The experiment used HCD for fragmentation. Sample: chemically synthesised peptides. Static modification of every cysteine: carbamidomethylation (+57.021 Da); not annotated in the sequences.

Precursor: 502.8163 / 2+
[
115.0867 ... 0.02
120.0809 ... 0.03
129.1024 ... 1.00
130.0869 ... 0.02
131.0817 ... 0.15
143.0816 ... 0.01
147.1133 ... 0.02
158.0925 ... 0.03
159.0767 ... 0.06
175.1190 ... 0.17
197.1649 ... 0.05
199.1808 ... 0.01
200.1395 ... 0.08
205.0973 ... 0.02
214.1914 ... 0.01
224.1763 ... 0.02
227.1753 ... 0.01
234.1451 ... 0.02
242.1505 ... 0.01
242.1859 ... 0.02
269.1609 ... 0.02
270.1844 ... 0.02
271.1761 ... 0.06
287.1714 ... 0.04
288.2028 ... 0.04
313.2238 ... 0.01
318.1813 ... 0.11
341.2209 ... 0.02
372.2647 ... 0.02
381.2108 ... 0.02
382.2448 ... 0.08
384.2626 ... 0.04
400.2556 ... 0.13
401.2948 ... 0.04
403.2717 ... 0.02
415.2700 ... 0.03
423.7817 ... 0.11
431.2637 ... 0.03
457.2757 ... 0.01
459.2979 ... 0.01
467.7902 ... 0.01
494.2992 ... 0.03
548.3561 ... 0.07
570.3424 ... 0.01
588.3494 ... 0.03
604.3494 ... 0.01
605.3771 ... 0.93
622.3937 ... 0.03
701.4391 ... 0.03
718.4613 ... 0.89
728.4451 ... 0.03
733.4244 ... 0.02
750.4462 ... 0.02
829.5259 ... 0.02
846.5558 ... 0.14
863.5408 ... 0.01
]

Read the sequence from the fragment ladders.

The precursor sits at m/z 502.8163 with charge 2+, so the neutral mass is 1003.618 Da.

y ladder as read from the C-terminus, with water plus a proton (19.018) as the base:
y1 175.1190: +156.1012 = R
y2 288.2028: +113.0838 = L/I
y4 548.3561: +260.1533 = a gap that fits F + L/I (order open)
y5 605.3771: +57.0210 = G
y6 718.4613: +113.0842 = L/I
y7 846.5558: +128.0945 = K
From: last y ion; to: whole peptide (MH+); difference: 158.07 = a gap that fits A + S, or G + T (order open)

The b ladder begins at 1.007 (a proton) and is read from the N-terminus:
b2 159.0767: +158.0694 = a gap that fits A + S, or G + T (order open)
b3 287.1714: +128.0947 = K
b4 400.2556: +113.0842 = L/I
b5 457.2757: +57.0201 = G
b6 604.3494: +147.0737 = F
From the last b ion to the whole peptide (MH+ - H2O): 382.27 = unidentified residues

Between the cleavages of b 604.3494 and y 288.2028, by the precursor mass: 113.08 = L/I

Together the steps give (158.0694 Da)KLGFLLR, with each open stretch written as its mass. L = Leu or Ile.

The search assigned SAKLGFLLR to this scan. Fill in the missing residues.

SA weighs 158.069, for the gap of 158.0694.
Peptide mass: 1003.618 Da (calculated).

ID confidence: 0.99
Peak annotations:
  120.0809 imm F
  131.0817 a2
  158.0925 y1-NH3
  159.0767 b2
  175.1190 y1
  199.1808 int(LL-CO)
  200.1395 int(AK)
  205.0973 int(GF)
  214.1914 int(KL-CO)
  227.1753 int(LL)
  242.1859 int(KL)
  269.1609 b3-H2O
  271.1761 y2-NH3
  287.1714 b3
  288.2028 y2
  313.2238 int(AKL)
  318.1813 int(LGF)
  382.2448 b4-H2O
  384.2626 y3-NH3
  400.2556 b4
  415.2700 y7-NH3++
  423.7817 y7++
  431.2637 int(LGFL)
  457.2757 b5
  459.2979 y8++
  494.2992 parent-NH3++
  548.3561 y4
  588.3494 y5-NH3
  604.3494 b6
  605.3771 y5
  701.4391 y6-NH3
  718.4613 y6
  829.5259 y7-NH3
  846.5558 y7